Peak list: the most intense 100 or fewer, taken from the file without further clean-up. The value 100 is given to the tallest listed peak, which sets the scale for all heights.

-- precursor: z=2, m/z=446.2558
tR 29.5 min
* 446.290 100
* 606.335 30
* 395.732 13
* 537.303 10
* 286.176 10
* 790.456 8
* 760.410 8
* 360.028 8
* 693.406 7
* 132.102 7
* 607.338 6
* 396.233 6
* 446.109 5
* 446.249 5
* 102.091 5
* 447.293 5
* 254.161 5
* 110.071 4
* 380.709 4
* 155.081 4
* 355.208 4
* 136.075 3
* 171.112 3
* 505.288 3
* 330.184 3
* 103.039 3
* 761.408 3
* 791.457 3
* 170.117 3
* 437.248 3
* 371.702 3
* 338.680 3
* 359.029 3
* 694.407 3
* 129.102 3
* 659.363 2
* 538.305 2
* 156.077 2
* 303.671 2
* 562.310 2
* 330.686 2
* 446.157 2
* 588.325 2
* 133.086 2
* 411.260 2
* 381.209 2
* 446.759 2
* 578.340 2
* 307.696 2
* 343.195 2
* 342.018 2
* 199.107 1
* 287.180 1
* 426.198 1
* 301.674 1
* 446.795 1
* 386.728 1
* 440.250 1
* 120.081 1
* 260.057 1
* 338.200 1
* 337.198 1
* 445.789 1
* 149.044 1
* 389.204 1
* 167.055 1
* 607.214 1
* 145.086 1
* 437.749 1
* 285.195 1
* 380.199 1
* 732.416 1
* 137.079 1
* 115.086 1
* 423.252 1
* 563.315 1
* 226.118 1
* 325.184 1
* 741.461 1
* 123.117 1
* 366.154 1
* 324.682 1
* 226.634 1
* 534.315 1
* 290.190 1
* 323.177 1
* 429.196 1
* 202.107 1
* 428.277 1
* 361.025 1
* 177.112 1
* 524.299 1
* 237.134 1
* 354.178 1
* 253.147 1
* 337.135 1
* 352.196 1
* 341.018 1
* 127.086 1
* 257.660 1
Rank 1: TPRPPGPGL (prob. 99%)
Modifications: none | Theoretical neutral mass: 890.4974 Da | Precursor error: -0.4 ppm | Intensity explained: 44% | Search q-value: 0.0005 | From protein: Histone-lysine N-methyltransferase 2C (KMT2C, Q8NEZ4) | Measured neutral mass: 890.497 Da | Order taken from the database: none
Marked peaks: 127.086 is PG-28 internal | 132.102 is y1 | 155.081 is PG internal | 171.112 is a2 | 199.107 is b2 | 226.634 is b4^2+ | 254.161 is PR internal | 286.176 is y3 | 287.180 is y3 iso1 | 303.671 is b6^2+ | 325.184 is y4-18 | 337.198 is b3-18 | 343.195 is y4 | 352.196 is b7^2+ | 355.208 is b3 | 371.702 is b8-18^2+ | 380.709 is b8^2+ | 381.209 is b8^2+ iso1 | 395.732 is y8^2+ | 396.233 is y8^2+ iso1 | 437.248 is p-18^2+ | 437.749 is p-18^2+ iso1 | 440.250 is y5 | 505.288 is PRPPG internal | 537.303 is y6 | 538.305 is y6 iso1 | 578.340 is a6 | 588.325 is b6-18 | 606.335 is b6 | 607.338 is b6 iso1 | 693.406 is y7 | 694.407 is y7 iso1 | 732.416 is a8 | 760.410 is b8 | 761.408 is b8 iso1 | 790.456 is y8 | 791.457 is y8 iso1

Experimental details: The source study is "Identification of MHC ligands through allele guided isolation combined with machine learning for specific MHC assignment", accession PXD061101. Source organism: Homo sapiens. Recorded for this sample: strain: LP-1; material: cell line MHC class I immunopeptides; extract: 35% acetonitrile C18 elution. Undigested sample; no protease applied. Fragmentation was carried out by HCD, with Q Exactive as the instrument.